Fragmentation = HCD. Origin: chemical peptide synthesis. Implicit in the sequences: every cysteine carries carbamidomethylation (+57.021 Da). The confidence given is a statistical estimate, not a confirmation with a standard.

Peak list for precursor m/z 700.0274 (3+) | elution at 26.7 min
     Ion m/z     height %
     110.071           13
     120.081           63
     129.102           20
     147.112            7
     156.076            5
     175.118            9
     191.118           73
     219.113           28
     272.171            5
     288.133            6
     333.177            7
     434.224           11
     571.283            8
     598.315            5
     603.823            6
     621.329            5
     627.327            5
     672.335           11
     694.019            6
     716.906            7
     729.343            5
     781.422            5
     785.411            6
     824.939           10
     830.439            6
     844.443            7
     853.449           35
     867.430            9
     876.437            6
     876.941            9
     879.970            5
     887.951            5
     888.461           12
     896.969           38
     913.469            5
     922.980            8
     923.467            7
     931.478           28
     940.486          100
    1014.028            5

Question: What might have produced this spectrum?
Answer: AFSSGSELIRHQITHTGEK - almost certain

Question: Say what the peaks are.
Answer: y_17++ = 940.486, a_2 = 191.118, imm. F = 120.081, y_16++ = 896.969, y_15++ = 853.449, y_17-H2O++ = 931.478, b_2 = 219.113, y_1-H2O = 129.102, imm. H = 110.071, y_16-NH3++ = 888.461, y_6 = 672.335, y_4 = 434.224, y_14++ = 824.939, y_5 = 571.283, y_3 = 333.177, y_15-H2O++ = 844.443, y_12++ = 716.906, y_1 = 147.112, y_7 = 785.411, parent-H2O+++ = 694.019, y_10++ = 603.823, b_3-H2O = 288.133, y_8 = 913.469, y_16-H2O++ = 887.951, y_18++ = 1014.028, y_13++ = 781.422, y_16+++ = 598.315, y_17+++ = 627.327